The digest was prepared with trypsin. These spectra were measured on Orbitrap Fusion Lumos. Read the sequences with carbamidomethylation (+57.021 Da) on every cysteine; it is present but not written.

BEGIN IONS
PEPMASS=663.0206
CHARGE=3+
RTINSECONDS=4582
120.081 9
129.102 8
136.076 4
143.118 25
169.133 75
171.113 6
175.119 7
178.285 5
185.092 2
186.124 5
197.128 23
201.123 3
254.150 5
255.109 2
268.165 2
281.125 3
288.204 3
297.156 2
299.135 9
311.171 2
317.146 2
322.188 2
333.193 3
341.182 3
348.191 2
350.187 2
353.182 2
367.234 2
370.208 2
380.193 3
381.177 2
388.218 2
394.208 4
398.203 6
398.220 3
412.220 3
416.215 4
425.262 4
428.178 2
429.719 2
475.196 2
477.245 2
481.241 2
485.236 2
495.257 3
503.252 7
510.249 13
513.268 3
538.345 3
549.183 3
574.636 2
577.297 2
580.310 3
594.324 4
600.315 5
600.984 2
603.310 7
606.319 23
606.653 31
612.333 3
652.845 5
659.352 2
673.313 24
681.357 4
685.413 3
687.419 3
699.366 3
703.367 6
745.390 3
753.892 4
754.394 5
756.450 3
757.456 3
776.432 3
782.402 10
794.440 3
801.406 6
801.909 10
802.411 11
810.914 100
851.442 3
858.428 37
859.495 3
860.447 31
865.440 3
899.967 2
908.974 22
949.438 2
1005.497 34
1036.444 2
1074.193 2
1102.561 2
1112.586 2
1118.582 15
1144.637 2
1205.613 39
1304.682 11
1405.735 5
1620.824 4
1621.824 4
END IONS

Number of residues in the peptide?
A total of 19 residues.

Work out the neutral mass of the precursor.
M = (m/z − 1.00728) × 3 = 1986.040 Da.

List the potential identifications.
1) AVPVGGTTVSLFGKYGMFR - 99%

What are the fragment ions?
810.914: y15^2 | 169.133: int(VP-CO) | 1205.613: y10 | 858.428: y7 | 1005.497: y8 | 860.447: y16^2 | 606.653: y17^3+i | 143.118: a2 | 673.313: y5 | 606.319: y17^3 | 197.128: int(VP) | 908.974: y17^2 | 1118.582: y9 | 510.249: y4 | 802.411: y15-H2O^2+i | 1304.682: y11 | 782.402: y14^2 | 801.909: y15-H2O^2 | 120.081: imm(F) | 175.119: y1 | 603.310: y10^2 | 503.252: y8^2 | 171.113: b2 | 703.367: y12^2 | 801.406: y6 | 254.150: int(PVG) | 754.394: y13^2+i | 186.124: int(GK) | 1405.735: y12 | 652.845: y11^2 | 1621.824: y15+i | 136.076: imm(Y) | 753.892: y13^2 | 1620.824: y15 | 201.123: int(TV) | 851.442: y16-H2O^2 | 513.268: int(PVGGTT) | 333.193: int(FGK) | 412.220: int(PVGGT) | 429.719: y7^2 | 311.171: int(PVGG) | 268.165: b3 | 317.146: int(GGTT) | 367.234: b4 | 348.191: int(SLF) | 899.967: y17-H2O^2 | 322.188: y2